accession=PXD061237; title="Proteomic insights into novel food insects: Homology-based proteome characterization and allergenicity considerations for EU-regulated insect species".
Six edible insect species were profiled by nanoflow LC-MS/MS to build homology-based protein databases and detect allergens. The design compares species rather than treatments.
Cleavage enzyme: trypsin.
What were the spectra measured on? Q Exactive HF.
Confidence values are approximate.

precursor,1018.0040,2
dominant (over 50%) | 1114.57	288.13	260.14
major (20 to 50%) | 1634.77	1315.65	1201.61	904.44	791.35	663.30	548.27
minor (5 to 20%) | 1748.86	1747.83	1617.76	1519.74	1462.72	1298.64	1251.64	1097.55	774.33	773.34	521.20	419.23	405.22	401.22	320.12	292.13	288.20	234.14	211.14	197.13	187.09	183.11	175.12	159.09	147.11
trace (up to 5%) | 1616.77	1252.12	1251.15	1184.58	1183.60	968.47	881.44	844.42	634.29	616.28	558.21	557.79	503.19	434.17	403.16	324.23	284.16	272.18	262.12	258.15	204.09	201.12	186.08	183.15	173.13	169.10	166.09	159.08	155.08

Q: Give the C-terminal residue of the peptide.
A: It is lysine (K).

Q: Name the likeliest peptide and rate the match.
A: {"TWLDGFNSPLIQDEGQSK": "secure, 99%"}

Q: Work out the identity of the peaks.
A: b(2)+ (288.13); a(2)+ (260.14); y(10)+ (1114.57); y(15)+ (1634.77); y(7)+ (791.35); y(11)+ (1201.61); y(6)+ (663.30); y(8)+ (904.44); y(12)+ (1315.65); y(5)+ (548.27); y(4)+ (419.23); y(7)-NH3+ (774.33); imm W (159.09); y(2)+ (234.14); y(14)+ (1519.74); y(13)+ (1462.72); y(7)-H2O+ (773.34); y(1)+ (147.11); internal PL (211.14); internal DGF (320.12); y(15)-NH3+ (1617.76); y(12)-NH3+ (1298.64); b(3)+ (401.22); y(10)-NH3+ (1097.55); internal PL-CO (183.15); y(11)-NH3+ (1184.58); b(14)+ (1616.77); internal DGFN (434.17); y(11)-H2O+ (1183.60); internal PLI (324.23); y(10)++ (557.79); internal FN (262.12)

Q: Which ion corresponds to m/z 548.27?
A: m/z 548.27 is y(5)+: the last 5 residues (EGQSK), charge 1+.